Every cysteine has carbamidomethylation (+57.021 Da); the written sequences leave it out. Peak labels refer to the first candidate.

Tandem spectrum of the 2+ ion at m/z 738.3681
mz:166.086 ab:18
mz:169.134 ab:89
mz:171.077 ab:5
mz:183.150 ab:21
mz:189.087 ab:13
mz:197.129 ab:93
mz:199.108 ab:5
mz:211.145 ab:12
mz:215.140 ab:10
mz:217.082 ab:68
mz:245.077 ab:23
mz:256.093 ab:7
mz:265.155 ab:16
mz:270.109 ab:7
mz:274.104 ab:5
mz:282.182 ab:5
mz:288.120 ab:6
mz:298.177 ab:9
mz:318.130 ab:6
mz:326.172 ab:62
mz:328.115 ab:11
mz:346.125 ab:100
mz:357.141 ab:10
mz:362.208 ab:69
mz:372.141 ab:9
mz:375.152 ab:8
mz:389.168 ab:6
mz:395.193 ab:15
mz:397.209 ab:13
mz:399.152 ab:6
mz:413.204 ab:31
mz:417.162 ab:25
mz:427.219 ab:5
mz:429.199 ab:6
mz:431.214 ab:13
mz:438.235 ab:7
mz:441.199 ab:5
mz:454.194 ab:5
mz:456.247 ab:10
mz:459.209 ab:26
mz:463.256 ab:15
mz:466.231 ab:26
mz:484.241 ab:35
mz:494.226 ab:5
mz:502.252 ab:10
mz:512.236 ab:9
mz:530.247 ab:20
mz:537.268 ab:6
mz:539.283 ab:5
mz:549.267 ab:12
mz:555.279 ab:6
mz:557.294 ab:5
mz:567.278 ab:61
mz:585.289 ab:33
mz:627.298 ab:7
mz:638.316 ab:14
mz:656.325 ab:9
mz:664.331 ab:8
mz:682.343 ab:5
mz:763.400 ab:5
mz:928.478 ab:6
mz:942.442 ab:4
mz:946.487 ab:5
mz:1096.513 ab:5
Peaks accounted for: y1 at 166.086; a2 at 189.087; b2 at 217.082; internal DSA-18 at 256.093; y2 at 265.155; internal DSA at 274.104; internal IAP at 282.182; internal TPV at 298.177; a3 at 318.130; internal PID at 326.172; b3-18 at 328.115; b3 at 346.125; y3 at 362.208; internal DSAT at 375.152; internal APID at 397.209; internal PIDS at 413.204; internal DEIA at 429.199; a4 at 431.214; b4-18 at 441.199; b4 at 459.209; y4 at 463.256; internal PIDSA at 484.241; a5 at 502.252; b5-18 at 512.236; b5 at 530.247; internal PIDSAT at 585.289; b6 at 627.298; y9-18 at 928.478; b9 at 942.442; y9 at 946.487; b11-18 at 1096.513
Match: TDEIAPIDSATPVF, 99%
Cleavages seen: 10 of 13
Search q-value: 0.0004
Protein: NADH dehydrogenase [ubiquinone] iron-sulfur protein 3, mitochondrial (nuo-2, Q86NC2)
Protein positions: 144-157
Taxon: Caenorhabditis elegans
Measured neutral mass: 1474.722 Da

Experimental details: Biological source: Caenorhabditis elegans. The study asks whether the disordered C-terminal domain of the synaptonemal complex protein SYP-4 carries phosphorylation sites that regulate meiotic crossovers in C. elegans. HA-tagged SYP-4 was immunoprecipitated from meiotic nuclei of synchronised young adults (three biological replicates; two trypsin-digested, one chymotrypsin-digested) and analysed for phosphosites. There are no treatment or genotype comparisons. Sample conditions: strain: syp-4::ha(ie29); gfp::cosa-1(meIs8); genotype: HA-tagged SYP-4, GFP-tagged COSA-1; material: meiotic nuclei from germline; time: young adult (48 hours after L1); medium: peptone-enriched nematode growth medium with E. coli OP50; treatment: bait: anti-HA antibody (SYP-4::HA); extract: anti-HA immunoprecipitation, in-gel digestion. Cleaved with chymotrypsin.